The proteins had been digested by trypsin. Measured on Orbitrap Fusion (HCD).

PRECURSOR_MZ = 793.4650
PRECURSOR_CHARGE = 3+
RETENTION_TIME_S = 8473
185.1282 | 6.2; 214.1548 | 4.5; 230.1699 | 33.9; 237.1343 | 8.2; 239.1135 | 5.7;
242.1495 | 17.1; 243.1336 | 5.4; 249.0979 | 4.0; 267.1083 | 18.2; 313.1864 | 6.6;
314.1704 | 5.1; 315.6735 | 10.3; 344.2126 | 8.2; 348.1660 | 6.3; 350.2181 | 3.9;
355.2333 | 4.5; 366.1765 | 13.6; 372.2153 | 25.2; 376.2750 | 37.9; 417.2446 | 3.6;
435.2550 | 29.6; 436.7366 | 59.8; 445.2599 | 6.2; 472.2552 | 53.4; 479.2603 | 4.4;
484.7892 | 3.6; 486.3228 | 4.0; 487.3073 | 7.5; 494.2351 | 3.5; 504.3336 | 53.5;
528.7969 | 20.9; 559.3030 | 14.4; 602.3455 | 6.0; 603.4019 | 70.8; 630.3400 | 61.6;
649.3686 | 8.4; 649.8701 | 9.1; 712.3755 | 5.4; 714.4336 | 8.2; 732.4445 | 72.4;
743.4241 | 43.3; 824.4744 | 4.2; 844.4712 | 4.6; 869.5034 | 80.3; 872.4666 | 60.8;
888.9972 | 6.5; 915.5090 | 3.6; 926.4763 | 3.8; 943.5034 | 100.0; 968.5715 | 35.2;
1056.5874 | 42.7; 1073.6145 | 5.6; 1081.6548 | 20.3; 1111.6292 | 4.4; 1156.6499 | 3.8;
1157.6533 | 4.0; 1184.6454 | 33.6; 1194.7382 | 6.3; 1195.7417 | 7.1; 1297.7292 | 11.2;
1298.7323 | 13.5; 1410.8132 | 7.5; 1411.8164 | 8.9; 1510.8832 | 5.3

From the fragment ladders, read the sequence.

The precursor's neutral mass is 2377.373 Da, given m/z 793.4650 and charge 3+.

From a start of water plus a proton (19.018), the y ions read from the C-terminal end:
y1 376.2750: +357.2572 = K(+229.16)
y2 504.3336: +128.0586 = Q
y3 603.4019: +99.0683 = V
y4 732.4445: +129.0426 = E
y5 869.5034: +137.0589 = H
y6 968.5715: +99.0681 = V
y7 1081.6548: +113.0833 = L/I
y8 1194.7382: +113.0834 = L/I
Last y ion to whole peptide (MH+): 1183.64 = an unresolved gap

The b series is read from the N-terminus and starts from a proton (1.007):
b1 344.2126: +343.2053 = N with the terminal +229.16
b2 445.2599: +101.0473 = T
b3 559.3030: +114.0431 = N
b4 630.3400: +71.0370 = A
b5 743.4241: +113.0841 = L/I
b6 872.4666: +129.0425 = E
b7 943.5034: +71.0368 = A
b8 1056.5874: +113.0840 = L/I
b9 1184.6454: +128.0580 = Q
b10 1297.7292: +113.0838 = L/I
b11 1410.8132: +113.0840 = L/I

[+229.1629]-NTNALEALQILVHEVQK[+229.1629], calculated mass 2377.373 Da, is the peptide that was matched. The ladders do not distinguish L from I.

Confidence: confident, 99%
Fragment ions:
b7+ 943.5034
y5+ 869.5034
y4+ 732.4445
y3+ 603.4019
b4+ 630.3400
b6+ 872.4666
y2+ 504.3336
b5+ 743.4241
b8+ 1056.5874
y1+ 376.2750
y6+ 968.5715
whole tag 230.1699
b9+ 1184.6454
y5++ 435.2550
y7+ 1081.6548
int. HE 267.1083
int. LQ 242.1495
b3+ 559.3030
int. VHE 366.1765
b10+ M+1 1298.7323
b10+ 1297.7292
b11+ M+1 1411.8164
int. VH 237.1343
b1+ 344.2126
y4-H2O+ 714.4336
y2-NH3+ 487.3073
b11+ 1410.8132
y8+ M+1 1195.7417
int. ALQ 313.1864
y8+ 1194.7382
int. VHE-H2O 348.1660
b2+ 445.2599
int. AL 185.1282
a4+ 602.3455
int. HE-CO 239.1135
int. LE 243.1336
int. ALE 314.1704
a6+ 844.4712
int. LQI 355.2333
int. LQ-CO 214.1548
int. LVHE 479.2603
int. HE-H2O 249.0979
a9+ M+1 1157.6533
y2-H2O+ 486.3228
int. LVH 350.2181
b7-NH3+ 926.4763
a9+ 1156.6499
y6++ 484.7892
a7+ 915.5090
int. HEVQ 494.2351